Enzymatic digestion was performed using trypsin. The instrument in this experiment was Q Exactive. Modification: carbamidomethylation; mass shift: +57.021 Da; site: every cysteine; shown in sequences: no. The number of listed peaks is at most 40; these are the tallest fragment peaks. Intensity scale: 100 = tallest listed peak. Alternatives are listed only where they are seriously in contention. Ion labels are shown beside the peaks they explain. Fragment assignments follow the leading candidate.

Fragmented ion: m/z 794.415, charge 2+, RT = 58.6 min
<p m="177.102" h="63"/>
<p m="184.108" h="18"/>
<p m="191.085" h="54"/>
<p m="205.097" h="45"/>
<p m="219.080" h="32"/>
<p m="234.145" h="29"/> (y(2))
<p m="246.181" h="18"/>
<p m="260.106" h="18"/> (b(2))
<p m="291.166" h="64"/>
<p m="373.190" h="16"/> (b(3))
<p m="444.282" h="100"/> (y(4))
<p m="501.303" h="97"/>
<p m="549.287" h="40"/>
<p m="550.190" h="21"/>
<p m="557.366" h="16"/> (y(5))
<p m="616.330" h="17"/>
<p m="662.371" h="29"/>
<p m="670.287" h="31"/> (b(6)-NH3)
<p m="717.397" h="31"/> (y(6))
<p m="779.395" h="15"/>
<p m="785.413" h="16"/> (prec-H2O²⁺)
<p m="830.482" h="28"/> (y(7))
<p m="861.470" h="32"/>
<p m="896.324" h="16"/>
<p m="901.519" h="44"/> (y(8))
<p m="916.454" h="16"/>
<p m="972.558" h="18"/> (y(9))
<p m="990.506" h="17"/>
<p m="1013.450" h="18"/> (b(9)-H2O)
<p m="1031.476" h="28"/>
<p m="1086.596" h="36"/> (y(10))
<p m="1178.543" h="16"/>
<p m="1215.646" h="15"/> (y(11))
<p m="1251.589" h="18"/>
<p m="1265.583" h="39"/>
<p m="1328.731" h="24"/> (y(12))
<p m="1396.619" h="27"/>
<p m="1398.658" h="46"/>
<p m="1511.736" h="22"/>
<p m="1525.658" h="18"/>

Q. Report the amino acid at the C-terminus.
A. K = lysine.

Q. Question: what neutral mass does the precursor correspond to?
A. Neutral mass: 1586.815 Da; formula: (m/z − 1.00728) × 2.

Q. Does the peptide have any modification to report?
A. No, nothing to report.

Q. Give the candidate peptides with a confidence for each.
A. {"QMLENAALCLPISK": "99%"}
Likely interfering peptide: SMTSGTGSFEMSFDHYDPISGK (3+), giving 219.08 = b(2); 291.17 = y(3); 501.30 = y(5); 616.33 = y(6); 779.40 = y(7); 916.45 = y(8); 1031.48 = y(9); 1178.54 = y(10); 1265.58 = y(11); 1396.62 = y(12); 1525.66 = y(13)